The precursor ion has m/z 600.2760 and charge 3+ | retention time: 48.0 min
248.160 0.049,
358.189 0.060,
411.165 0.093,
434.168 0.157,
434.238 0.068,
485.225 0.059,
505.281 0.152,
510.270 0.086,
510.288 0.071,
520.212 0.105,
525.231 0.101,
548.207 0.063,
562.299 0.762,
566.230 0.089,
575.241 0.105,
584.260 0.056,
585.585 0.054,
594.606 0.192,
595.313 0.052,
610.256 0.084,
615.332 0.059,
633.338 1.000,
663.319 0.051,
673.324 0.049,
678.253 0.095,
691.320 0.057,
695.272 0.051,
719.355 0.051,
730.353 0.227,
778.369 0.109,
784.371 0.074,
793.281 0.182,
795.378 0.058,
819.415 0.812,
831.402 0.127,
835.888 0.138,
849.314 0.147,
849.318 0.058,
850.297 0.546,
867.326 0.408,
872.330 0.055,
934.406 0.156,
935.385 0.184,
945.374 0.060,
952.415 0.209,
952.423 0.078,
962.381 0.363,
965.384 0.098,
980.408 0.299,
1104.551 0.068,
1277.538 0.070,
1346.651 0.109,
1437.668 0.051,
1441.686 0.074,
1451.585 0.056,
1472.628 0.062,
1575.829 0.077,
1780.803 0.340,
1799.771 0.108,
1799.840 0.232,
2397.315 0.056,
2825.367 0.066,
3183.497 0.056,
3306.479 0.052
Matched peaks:
y2 +TK: 248.160
y3 +W: 434.238
y4 +A: 505.281
y5 +G: 562.299
y6 +A: 633.338
y7 +W: 819.415
y10 +DGI: 1104.551
y13 +AHE: 1441.686
y14^2 +N: 778.369
y15^2 +D: 835.888
b5: 566.230
b6 +E: 695.272
b8 +DG: 867.326
b8^2: 434.168
b9 +I: 980.408
y6-H2O: 615.332
b4-H2O: 411.165
b6-NH3: 678.253
b7-NH3: 793.281
b8-H2O: 849.314
b8-NH3: 850.297
b10-NH3^2: 575.241
b11-H2O^2: 610.256
b12-NH3: 1277.538
a9: 952.415
precursor-NH3^3: 594.606
Peptide matches: {"QDNAHEDGIWAGAWTK": "secure"}
Modified residues: none
Chemical formula: C79H111N23O26
Monoisotopic mass: 1797.8071 Da
Precursor mass error: -0.5 ppm
Backbone bonds with an ion: 12 of 15

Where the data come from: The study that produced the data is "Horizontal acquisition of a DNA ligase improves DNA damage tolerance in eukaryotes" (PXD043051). The sample under study is from Adineta vaga. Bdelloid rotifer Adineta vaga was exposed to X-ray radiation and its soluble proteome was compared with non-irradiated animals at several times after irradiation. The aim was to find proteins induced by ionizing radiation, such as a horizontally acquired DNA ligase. Soluble protein extraction by Dounce lysis, dialysis, FASP tryptic digestion, nanoUHPLC (C18 25 cm) on timsTOF Pro (Bruker) nanoLC-MS/MS. Experimental condition: material: whole animal soluble protein extract. The digest was prepared with trypsin. The instrument used was timsTOF Pro.